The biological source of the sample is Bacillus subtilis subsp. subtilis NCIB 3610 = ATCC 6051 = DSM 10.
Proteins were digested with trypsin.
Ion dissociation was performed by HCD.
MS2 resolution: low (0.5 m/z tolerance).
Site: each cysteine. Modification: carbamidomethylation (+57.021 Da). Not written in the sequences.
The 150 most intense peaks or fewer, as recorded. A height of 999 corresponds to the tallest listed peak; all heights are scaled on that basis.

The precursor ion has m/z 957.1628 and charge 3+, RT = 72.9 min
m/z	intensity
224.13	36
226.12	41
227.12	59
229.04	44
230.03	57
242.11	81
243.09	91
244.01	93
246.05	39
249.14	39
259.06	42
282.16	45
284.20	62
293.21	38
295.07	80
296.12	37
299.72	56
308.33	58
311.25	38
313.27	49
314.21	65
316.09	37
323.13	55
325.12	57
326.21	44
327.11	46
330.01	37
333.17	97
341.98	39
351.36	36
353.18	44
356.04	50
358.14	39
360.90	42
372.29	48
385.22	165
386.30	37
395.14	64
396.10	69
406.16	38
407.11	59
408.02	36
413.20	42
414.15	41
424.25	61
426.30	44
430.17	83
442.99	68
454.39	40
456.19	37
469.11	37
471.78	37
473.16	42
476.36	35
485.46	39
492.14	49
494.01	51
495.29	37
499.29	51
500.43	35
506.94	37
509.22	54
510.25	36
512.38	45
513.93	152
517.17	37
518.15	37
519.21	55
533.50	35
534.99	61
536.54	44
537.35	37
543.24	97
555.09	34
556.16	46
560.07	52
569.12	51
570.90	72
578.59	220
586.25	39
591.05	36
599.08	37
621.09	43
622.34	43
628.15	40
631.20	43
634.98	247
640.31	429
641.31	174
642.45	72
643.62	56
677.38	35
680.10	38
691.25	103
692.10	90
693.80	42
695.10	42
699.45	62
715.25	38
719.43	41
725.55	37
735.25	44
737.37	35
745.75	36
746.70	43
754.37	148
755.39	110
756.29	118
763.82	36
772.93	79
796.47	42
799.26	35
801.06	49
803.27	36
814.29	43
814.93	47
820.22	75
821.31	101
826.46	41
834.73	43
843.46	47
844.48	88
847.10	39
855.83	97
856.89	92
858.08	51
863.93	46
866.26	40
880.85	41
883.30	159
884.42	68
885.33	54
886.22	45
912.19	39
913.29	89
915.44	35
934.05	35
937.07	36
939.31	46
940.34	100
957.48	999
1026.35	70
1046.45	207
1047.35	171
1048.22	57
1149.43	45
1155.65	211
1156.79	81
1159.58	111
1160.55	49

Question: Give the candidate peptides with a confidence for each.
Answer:
1. RIDPCGDVLELLEEALYENPPLSVK (0.99)

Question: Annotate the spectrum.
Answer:
y6 640.31
b11^2 634.98
b10^2 578.59
y9 1046.45
y6 13C 641.31
y9 13C 1047.35
b3 385.22
y8 883.30
b9^2 513.93
y7 754.37
y10 1159.58
b12^2 691.25
b15^2 855.83
y3 333.17
y5 543.24
a2 or b4^2 242.11
b9 1026.35
y8 13C 884.42
y10 13C 1160.55
b7 814.29
y6-H2O 622.34
y2 246.05
b3 13C 386.30